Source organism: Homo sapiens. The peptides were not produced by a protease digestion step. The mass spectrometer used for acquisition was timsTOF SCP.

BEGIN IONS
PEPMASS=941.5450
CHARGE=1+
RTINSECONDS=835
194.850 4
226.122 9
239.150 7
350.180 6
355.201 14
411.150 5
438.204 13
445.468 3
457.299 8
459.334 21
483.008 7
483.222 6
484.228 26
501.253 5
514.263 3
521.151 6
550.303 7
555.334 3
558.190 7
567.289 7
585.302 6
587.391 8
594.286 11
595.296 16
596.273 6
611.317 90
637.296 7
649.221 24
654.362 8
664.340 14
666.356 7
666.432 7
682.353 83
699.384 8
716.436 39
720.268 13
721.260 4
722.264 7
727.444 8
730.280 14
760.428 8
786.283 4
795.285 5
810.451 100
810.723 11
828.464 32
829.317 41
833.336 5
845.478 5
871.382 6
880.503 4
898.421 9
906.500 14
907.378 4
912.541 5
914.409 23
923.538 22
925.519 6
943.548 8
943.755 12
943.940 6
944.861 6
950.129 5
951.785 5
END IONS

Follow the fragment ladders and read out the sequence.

The uncharged mass of the precursor at m/z 941.5450 (1+) is 940.538 Da.

The y ladder begins at 19.018 (water plus a proton) and is read from the C-terminus:
y 459.334: +440.316 = an open gap
y 587.391: +128.057 = Q
y 716.436: +129.045 = E
From the end of the y ladder to the whole peptide (MH+): 225.11 = tentatively P + Q, order unknown

b series read N-terminus first; origin at a proton (1.007):
b2 226.122: +225.115 = tentatively P + Q, order unknown
b4 483.222: +257.100 = tentatively A + W, or E + Q, order unknown
b5 611.317: +128.095 = K
b6 682.353: +71.036 = A
b7 810.451: +128.098 = K
The gap from the last b ion to the whole peptide (MH+, less water) is 113.08, which corresponds to L/I

These steps get as far as <225.115>EQKAKL, leaving the gaps open. Any L could be I.

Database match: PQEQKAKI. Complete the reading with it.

PQ accounts for the 225.115 gap (calc. 225.111).
Its calculated mass is 940.534 Da, and the precursor gives 940.538.

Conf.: 0.99
Assigned peaks: [(226.122, "b2"), (459.334, "y4"), (483.222, "b4"), (514.263, "internal QEQK"), (587.391, "y5"), (594.286, "b5-NH3"), (611.317, "b5"), (654.362, "a6"), (664.340, "b6-H2O"), (682.353, "b6"), (716.436, "y6"), (810.451, "b7"), (923.538, "precursor-H2O")]